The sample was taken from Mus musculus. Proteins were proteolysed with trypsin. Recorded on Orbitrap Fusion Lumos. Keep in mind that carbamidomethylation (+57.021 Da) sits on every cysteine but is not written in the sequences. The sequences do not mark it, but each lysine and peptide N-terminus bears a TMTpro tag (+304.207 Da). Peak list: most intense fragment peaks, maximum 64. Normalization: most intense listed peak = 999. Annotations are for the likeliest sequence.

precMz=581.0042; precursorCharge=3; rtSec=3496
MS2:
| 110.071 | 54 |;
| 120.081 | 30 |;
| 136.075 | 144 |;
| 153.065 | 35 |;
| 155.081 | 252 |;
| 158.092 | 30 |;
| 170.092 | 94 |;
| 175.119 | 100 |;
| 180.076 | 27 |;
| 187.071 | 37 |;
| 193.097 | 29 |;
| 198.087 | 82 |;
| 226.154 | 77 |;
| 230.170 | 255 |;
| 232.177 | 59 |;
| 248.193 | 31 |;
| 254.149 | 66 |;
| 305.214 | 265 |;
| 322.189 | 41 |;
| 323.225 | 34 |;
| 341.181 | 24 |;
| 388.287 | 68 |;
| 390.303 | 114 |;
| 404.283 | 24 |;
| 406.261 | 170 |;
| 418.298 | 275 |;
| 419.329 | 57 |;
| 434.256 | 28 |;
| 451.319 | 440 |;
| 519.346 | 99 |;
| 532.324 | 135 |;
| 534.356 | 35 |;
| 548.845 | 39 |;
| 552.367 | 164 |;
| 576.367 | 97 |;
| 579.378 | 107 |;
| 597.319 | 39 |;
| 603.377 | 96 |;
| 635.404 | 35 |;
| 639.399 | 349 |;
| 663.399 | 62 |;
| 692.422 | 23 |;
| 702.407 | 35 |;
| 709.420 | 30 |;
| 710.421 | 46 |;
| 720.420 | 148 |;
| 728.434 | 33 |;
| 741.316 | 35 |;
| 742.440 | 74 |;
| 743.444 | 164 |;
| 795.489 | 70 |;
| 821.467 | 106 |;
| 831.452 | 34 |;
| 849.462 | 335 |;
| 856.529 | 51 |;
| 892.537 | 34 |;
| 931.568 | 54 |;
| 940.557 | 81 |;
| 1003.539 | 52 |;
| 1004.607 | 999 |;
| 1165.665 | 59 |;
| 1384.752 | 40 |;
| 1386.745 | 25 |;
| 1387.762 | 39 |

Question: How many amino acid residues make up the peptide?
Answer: Its length is 12 residues.

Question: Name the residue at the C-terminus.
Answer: That is lysine (K).

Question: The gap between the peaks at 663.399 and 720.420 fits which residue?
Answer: A gap of 57.021 fits glycine (G), residue mass 57.021.

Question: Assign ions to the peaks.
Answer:
- 254.15: internal PGV
- 305.21: intact tag
- 341.18: internal PGVS
- 406.26: b(1)
- 451.32: y(1)
- 519.35: b(2)
- 534.36: y(2)-H2O
- 552.37: y(2)
- 576.37: b(3)
- 635.40: a(4)
- 639.40: y(3)
- 663.40: b(4)
- 692.42: a(5)
- 702.41: b(5)-H2O
- 720.42: b(5)
- 795.49: y(5)
- 821.47: a(6)
- 831.45: b(6)-H2O
- 849.46: b(6)
- 892.54: y(6)
- 1003.54: b(8)

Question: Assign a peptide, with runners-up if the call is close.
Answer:
- TIGSGEPGVSTK	0.99

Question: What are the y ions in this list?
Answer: y1, y2, y3, y5 and y6.

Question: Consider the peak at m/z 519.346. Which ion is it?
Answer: m/z 519.346: b(2), the first 2 residues (TI), charge 1+.

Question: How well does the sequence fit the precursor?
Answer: m/z (calc) = 581.0044; error = -0.4 ppm.

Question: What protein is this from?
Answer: RNA-binding protein 26 (Rbm26, Q6NZN0), residues 498 to 509.